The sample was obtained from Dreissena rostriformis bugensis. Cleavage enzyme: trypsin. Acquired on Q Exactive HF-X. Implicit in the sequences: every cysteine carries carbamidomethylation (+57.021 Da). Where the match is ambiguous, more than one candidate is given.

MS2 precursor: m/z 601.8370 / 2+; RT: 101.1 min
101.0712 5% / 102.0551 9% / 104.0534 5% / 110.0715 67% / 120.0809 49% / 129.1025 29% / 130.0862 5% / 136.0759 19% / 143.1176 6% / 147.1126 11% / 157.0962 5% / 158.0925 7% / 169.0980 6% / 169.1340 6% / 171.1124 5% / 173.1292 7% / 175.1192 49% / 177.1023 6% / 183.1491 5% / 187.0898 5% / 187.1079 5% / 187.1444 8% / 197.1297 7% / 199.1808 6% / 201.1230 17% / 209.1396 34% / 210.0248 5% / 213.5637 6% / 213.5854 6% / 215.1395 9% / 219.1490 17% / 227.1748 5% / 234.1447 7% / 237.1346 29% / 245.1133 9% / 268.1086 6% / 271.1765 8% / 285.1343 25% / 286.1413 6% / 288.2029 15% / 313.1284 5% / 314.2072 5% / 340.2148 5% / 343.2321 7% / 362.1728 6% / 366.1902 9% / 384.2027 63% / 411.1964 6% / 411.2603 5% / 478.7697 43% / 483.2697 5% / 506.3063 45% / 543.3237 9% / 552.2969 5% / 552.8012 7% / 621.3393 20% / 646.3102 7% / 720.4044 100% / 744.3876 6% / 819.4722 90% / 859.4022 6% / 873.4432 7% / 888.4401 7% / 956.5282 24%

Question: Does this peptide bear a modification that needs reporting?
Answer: No reportable modification.

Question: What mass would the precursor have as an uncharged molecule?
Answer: The expression (m/z − 1.00728) × 2 evaluates to 1201.659 Da.

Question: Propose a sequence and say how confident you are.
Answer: VFHVVDFLAR [fairly high, 95%]

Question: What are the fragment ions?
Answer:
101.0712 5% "?" / 102.0551 9% "?" / 104.0534 5% "?" / 110.0715 67% "Imm-H" / 120.0809 49% "Imm-F" / 129.1025 29% "?" / 130.0862 5% "?" / 136.0759 19% "?" / 143.1176 6% "?" / 147.1126 11% "?" / 157.0962 5% "?" / 158.0925 7% "y1-NH3" / 169.0980 6% "?" / 169.1340 6% "?" / 171.1124 5% "?" / 173.1292 7% "?" / 175.1192 49% "y1" / 177.1023 6% "?" / 183.1491 5% "?" / 187.0898 5% "?" / 187.1079 5% "?" / 187.1444 8% "?" / 197.1297 7% "?" / 199.1808 6% "?" / 201.1230 17% "?" / 209.1396 34% "internal HV-CO" / 210.0248 5% "?" / 213.5637 6% "?" / 213.5854 6% "?" / 215.1395 9% "?" / 219.1490 17% "a2" / 227.1748 5% "?" / 234.1447 7% "?" / 237.1346 29% "internal HV" / 245.1133 9% "?" / 268.1086 6% "?" / 271.1765 8% "?" / 285.1343 25% "internal FH" / 286.1413 6% "?" / 288.2029 15% "?" / 313.1284 5% "?" / 314.2072 5% "?" / 340.2148 5% "?" / 343.2321 7% "?" / 362.1728 6% "internal VDF" / 366.1902 9% "b3-H2O" / 384.2027 63% "b3" / 411.1964 6% "?" / 411.2603 5% "?" / 478.7697 43% "y8++" / 483.2697 5% "b4" / 506.3063 45% "y4" / 543.3237 9% "?" / 552.2969 5% "y9++" / 552.8012 7% "y9++ 13C" / 621.3393 20% "y5" / 646.3102 7% "?" / 720.4044 100% "y6" / 744.3876 6% "?" / 819.4722 90% "y7" / 859.4022 6% "?" / 873.4432 7% "?" / 888.4401 7% "?" / 956.5282 24% "y8"

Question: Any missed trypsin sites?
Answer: No site was missed.

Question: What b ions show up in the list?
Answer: b3 and b4.

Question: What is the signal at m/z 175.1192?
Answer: Peak at m/z 175.1192, assigned y1: the last residue (R), charge 1+.

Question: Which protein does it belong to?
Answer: EF-hand domain-containing protein (DPMN_034142, A0A9D4M6Z6, Dreissena polymorpha), residues 194 to 203 (other genes whose proteins hold it: 4).